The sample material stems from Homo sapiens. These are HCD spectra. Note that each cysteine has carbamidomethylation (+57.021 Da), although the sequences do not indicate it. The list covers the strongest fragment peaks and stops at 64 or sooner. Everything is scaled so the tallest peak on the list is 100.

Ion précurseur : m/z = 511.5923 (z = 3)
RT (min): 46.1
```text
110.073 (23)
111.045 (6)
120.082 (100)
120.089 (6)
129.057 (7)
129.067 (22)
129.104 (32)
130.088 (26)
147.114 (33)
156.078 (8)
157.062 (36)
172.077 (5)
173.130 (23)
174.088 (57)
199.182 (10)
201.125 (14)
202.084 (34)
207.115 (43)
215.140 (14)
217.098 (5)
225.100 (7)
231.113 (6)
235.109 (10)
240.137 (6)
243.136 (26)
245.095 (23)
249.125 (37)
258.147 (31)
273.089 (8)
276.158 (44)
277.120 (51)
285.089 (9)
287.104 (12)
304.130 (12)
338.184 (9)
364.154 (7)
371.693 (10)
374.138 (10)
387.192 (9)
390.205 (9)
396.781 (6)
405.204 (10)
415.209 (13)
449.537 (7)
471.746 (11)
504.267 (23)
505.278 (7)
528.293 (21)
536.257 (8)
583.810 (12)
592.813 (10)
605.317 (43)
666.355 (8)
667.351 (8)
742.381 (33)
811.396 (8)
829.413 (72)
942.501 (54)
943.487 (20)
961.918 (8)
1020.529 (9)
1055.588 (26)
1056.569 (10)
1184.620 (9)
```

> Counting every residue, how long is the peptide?
Number of residues: 13.

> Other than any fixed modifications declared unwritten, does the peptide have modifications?
No, there is none to report.

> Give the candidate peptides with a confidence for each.
#1 NSFELLSHTVEEK	very high, 99%

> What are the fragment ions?
147.114 is y1+ +K, 276.158 is y2+ +E, 405.204 is y3+ +E, 504.267 is y4+ +V, 605.317 is y5+ +T, 742.381 is y6+ +H, 371.693 is y6++, 829.413 is y7+ +S, 415.209 is y7++, 942.501 is y8+ +L, 471.746 is y8++, 1055.588 is y9+ +L, 528.293 is y9++, 1184.620 is y10+ +E, 592.813 is y10++, 666.355 is y11++ +F, 202.084 is b2+ +NS, 129.104 is y1-H2O+, 130.088 is y1-NH3+, 258.147 is y2-H2O+, 387.192 is y3-H2O+, 811.396 is y7-H2O+, 583.810 is y10-H2O++, 174.088 is a2+, 173.130 is int LS-CO, 201.125 is int LS, 207.115 is int SF-CO, 215.140 is int EL-CO, 217.098 is int SF-H2O, 225.100 is int SH, 235.109 is int SF, 243.136 is int EL, 249.125 is int FE-CO, 277.120 is int FE, 338.184 is int LSH, 364.154 is int SFE, 390.205 is int FEL, 110.073 is H immonium, 120.082 is F immonium

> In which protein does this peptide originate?
COP9 signalosome complex subunit 6 (COPS6, Q7L5N1), residues 85 to 97.

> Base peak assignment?
m/z 120.082 is F immonium: the immonium ion of phenylalanine.

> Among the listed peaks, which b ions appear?
b2.

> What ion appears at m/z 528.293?
Ion y9++ is the peak at m/z 528.293: the last 9 residues (LLSHTVEEK), charge 2+.